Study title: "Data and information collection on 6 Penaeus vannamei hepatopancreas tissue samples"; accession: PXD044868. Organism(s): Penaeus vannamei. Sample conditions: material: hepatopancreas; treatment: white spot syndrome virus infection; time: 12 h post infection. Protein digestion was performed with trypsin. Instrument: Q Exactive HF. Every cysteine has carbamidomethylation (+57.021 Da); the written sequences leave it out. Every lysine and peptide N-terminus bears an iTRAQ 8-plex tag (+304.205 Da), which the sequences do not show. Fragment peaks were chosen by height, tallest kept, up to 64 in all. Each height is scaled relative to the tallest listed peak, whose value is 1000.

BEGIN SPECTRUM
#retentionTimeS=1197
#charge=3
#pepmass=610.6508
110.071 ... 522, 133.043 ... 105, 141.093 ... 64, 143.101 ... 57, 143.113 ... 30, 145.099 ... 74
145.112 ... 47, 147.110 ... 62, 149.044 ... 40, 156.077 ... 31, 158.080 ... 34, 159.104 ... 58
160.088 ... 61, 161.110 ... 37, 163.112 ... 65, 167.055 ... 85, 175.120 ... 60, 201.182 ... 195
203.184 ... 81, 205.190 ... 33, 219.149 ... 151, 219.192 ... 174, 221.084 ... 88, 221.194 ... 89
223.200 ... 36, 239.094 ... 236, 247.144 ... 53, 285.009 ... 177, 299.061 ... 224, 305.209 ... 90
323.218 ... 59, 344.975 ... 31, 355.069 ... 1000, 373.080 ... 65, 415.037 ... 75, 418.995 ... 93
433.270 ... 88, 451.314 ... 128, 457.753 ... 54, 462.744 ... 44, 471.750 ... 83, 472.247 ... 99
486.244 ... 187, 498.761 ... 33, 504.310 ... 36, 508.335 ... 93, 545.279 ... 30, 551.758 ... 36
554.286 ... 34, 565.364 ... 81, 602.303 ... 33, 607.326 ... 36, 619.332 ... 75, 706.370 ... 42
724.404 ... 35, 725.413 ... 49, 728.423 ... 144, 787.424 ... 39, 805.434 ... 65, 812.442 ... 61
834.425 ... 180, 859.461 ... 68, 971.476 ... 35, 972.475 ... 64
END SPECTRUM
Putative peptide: QAN(+0.98)SQHMYNK
Conf.: very high
Mods: deamidation on N3
Molecular formula: C64[13C]14H124N22[15N]2O24S
Precursor error: -2.5 ppm
Intensity explained: 29%
Bond coverage: 9 of 9
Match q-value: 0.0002
Observed mass: 1828.931 Da
Order not shown by the fragments: none
Peaks accounted for:
y1: 451.31
y2: 565.36
y3: 728.42
y4: 859.46
y5^2: 498.76
b1: 433.27
b2: 504.31
b3: 619.33
b4: 706.37
b5: 834.43
b6: 971.48
b6^2: 486.24
b7^2: 551.76
y6-NH3^2: 554.29
b3-NH3: 602.30
Imm-H: 110.07
whole tag: 305.21